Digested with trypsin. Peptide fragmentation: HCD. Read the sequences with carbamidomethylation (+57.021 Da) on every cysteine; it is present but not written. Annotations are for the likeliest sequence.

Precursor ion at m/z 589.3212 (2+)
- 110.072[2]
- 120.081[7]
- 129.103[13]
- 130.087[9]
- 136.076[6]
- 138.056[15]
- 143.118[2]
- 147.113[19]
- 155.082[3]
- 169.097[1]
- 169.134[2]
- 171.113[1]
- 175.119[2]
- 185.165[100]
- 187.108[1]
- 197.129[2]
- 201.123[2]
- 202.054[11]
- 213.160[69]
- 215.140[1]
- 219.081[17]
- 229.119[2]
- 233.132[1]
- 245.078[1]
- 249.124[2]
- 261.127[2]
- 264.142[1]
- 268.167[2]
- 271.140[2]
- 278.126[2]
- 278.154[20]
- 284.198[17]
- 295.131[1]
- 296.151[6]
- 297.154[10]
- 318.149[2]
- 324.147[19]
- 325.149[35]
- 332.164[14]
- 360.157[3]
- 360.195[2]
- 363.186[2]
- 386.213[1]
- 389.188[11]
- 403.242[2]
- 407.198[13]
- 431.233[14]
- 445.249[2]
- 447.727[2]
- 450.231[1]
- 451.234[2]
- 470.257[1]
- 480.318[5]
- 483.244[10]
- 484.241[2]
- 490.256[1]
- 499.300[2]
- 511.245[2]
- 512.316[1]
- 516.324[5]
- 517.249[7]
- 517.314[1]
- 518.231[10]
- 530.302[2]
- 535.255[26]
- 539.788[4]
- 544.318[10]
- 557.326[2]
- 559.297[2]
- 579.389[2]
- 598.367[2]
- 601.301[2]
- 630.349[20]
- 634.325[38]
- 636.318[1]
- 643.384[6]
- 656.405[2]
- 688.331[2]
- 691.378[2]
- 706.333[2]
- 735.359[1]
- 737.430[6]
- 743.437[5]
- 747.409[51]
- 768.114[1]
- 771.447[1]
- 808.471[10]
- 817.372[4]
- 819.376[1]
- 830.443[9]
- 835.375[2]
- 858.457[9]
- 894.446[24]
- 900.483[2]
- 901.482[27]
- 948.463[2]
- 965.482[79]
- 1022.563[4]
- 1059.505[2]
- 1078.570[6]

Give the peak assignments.
y1-18 129.103
y1-17 130.087
y1 147.113
a2 185.165
b2 213.160
internal AM[+15.9949] 219.081
y2-17 261.127
y2 278.154
b3 284.198
internal LAM[+15.9949] 332.164
internal M[+15.9949]LV 360.195
y3-18 389.188
a4 403.242
y3 407.198
b4 431.233
internal LAM[+15.9949]L 445.249
y7^2 447.727
b5-64 480.318
y8^2 483.244
a5 516.324
y4-18 517.249
y4-17 518.231
y4 535.255
y9^2 539.788
b5 544.318
precursor-64^2 557.326
b6-64 579.389
y5 634.325
b6 643.384
y6 747.409
b7 771.447
y7-64 830.443
y7 894.446
b8 900.483
y8-64 901.482
y8-17 948.463
y8 965.482
y9 1078.570

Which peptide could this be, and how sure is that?
VLAM[+15.9949]LVQEMK 99%

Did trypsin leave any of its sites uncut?
None were missed.

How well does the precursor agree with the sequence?
Referenced to the computed m/z of 589.3196, the error is +2.7 ppm.